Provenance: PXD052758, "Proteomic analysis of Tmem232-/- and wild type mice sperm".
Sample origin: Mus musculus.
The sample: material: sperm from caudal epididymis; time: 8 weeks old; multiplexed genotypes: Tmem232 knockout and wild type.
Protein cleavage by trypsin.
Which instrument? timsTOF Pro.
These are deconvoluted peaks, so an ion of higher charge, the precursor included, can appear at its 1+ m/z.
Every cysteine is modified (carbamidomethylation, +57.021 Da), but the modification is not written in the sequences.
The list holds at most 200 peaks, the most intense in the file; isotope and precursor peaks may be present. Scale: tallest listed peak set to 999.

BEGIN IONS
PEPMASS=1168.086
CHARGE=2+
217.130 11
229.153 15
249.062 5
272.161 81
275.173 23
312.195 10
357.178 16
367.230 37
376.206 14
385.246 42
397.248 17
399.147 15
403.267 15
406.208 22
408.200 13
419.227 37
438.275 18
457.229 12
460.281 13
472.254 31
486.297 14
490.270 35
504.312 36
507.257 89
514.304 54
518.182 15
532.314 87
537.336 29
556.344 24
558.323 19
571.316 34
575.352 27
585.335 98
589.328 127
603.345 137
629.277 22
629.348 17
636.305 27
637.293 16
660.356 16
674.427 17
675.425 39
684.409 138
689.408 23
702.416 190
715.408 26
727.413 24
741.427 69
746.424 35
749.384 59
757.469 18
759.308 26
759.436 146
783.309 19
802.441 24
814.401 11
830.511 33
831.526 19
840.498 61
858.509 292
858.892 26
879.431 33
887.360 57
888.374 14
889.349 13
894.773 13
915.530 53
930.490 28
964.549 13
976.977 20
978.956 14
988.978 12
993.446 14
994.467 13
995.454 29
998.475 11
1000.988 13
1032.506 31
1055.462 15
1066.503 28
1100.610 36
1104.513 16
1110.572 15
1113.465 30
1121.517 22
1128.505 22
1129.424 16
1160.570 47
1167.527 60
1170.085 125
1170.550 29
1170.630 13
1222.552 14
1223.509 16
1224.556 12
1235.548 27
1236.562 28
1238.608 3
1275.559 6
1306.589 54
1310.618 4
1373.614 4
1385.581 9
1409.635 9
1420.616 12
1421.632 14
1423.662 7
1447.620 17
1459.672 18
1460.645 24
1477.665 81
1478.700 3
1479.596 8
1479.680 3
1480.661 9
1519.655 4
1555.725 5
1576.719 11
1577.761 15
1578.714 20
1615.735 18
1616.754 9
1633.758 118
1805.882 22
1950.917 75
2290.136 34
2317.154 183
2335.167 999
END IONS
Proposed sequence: GITIFAVGVGNANQDELETMAGK - 99%
Modified residues: none
Elemental formula: C100H163N27O35S
Calculated mass: 2334.1526 Da
Matched intensity: 62%
Bond coverage: 17 of 22
Source protein: Collagen alpha-5(VI) chain (Col6a5, A6H584)
Protein's organism: Mus musculus
Precursor neutral mass: 2334.157 Da
Residues whose order the peaks leave open: G1-T3, D15-E16, A21-K23
Fragment ions:
b3	272.161
y3	275.173
b4-H2O	367.230
b4	385.246
y4	406.208
y5	507.257
b5-H2O	514.304
b5	532.314
a6	575.352
b6-H2O	585.335
b6	603.345
y6	636.305
a7	674.427
b7-H2O	684.409
b7	702.416
b8-H2O	741.427
y7	749.384
b8	759.436
a9	830.511
b9-H2O	840.498
b9	858.509
b10	915.530
y9	993.446
y20++	1032.506
b12	1100.610
y10	1121.517
y11	1235.548
y11 isotope	1236.562
y12	1306.589
y13	1420.616
y14-H2O	1459.672
y14-NH3	1460.645
y14	1477.665
y15	1576.719
y16-H2O	1615.735
y16	1633.758
y19	1950.917
precursor	2335.167